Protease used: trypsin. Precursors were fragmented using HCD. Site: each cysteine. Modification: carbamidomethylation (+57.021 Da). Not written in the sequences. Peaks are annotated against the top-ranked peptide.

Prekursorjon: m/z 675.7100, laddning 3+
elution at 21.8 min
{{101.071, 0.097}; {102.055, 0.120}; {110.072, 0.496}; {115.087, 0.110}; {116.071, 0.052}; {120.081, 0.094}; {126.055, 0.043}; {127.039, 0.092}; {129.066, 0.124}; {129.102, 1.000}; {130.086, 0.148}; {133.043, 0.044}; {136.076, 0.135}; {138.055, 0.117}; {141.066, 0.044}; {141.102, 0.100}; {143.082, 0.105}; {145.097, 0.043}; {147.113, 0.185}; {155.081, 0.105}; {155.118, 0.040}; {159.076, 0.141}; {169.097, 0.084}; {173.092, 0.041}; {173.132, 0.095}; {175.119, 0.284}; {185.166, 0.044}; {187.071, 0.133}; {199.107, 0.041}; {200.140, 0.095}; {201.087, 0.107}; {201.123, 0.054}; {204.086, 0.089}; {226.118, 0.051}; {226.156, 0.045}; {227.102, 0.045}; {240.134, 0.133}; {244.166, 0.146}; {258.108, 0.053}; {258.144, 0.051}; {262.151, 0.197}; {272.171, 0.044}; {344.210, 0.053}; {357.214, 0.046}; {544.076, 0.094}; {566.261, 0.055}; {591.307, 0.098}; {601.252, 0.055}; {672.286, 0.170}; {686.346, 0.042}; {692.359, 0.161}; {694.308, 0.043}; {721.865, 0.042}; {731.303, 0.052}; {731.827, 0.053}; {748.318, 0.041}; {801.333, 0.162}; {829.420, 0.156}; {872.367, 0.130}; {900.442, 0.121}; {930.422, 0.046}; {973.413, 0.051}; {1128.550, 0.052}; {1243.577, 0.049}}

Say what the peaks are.
Imm-E (102.055); Imm-H (110.072); y1 (175.119); b2-H2O (240.134); b2 (258.144); y2 (262.151); b3 (357.214); y5 (591.307); y12(2+) (686.346); y6 (692.359); y13(2+) (721.865); y7 (829.420); y8 (900.442); y10 (1128.550); y11 (1243.577)

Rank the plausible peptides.
- KEVIIAKDEVAHTVTESR 0.90

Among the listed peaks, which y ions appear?
y1, y2, y5, y6, y7, y8, y10, y11, y12 and y13.

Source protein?
RAC-beta serine/threonine-protein kinase (AKT2, P31751), residues 185 to 202.